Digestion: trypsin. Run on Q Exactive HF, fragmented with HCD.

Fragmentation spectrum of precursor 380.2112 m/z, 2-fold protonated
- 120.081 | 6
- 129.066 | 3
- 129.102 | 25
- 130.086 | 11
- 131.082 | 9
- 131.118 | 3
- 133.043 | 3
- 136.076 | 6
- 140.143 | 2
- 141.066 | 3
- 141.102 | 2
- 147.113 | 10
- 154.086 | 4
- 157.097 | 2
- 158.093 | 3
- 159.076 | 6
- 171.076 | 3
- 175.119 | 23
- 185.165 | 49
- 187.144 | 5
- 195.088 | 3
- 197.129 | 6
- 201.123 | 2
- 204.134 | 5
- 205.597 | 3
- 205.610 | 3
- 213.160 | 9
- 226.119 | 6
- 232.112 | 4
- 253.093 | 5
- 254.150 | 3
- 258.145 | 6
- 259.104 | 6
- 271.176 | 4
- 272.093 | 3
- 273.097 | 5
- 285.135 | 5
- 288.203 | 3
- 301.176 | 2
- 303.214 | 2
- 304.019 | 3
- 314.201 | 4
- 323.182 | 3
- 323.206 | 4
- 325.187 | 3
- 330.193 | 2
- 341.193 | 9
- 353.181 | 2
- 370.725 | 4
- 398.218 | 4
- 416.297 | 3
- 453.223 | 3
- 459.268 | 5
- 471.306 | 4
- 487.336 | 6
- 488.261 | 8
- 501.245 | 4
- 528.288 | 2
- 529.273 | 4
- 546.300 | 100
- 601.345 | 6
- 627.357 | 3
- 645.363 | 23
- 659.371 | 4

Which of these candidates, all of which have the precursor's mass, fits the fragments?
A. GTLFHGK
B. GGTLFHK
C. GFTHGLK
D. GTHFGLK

A
For the b and y ions, the match counts are 7 for A, 2 for B, 1 for C and 4 for D.

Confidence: almost certain
Ion assignments: imm F = 120.08, y1-H2O = 129.10, y1-NH3 = 130.09, a2 = 131.08, b2-H2O = 141.07, y1 = 147.11, b2 = 159.08, y2 = 204.13, b3-H2O = 254.15, y5^2 = 301.18, y3-H2O = 323.18, y3 = 341.19, y4 = 488.26, y5 = 601.35